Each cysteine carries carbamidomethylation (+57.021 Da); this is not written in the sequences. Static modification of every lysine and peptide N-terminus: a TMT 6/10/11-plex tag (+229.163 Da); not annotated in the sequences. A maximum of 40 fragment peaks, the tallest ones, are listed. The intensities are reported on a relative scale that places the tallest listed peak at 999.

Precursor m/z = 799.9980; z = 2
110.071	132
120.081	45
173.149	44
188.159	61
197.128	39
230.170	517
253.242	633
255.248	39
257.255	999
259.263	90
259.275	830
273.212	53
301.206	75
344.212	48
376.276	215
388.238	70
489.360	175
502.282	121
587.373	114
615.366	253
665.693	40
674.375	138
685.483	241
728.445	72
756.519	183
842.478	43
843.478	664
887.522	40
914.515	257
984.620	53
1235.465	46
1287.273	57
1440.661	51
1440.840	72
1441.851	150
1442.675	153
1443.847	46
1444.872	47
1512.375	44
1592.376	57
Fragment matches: y1 +K = 376.28, y2 +I = 489.36, y4 +PV = 685.48, y5 +A = 756.52, y7 +ID = 984.62, b1 +A = 301.21, b2 +S = 388.24, b4 +GG = 502.28, b5 +I = 615.37, b6 +I = 728.45, b7 +D = 843.48, b8 +A = 914.52, a1 = 273.21, a5 = 587.37, intact tag = 230.17
Peptide call: ASGGIIDAPVIK 0.99
Precursor error: +0.3 ppm
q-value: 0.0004
Source protein: Eukaryotic translation initiation factor 5 (MGAL_10B091495, A0A8B6DGB3)
Organism: Mytilus galloprovincialis
Measured neutral mass: 1597.981 Da

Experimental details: The origin of the sample is Mytilus galloprovincialis. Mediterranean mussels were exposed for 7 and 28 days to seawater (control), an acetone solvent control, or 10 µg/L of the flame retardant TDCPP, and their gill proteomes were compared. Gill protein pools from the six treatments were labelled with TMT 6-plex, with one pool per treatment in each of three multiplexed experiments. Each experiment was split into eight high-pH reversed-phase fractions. Protein cleavage by trypsin. Data were collected on LTQ Orbitrap Elite.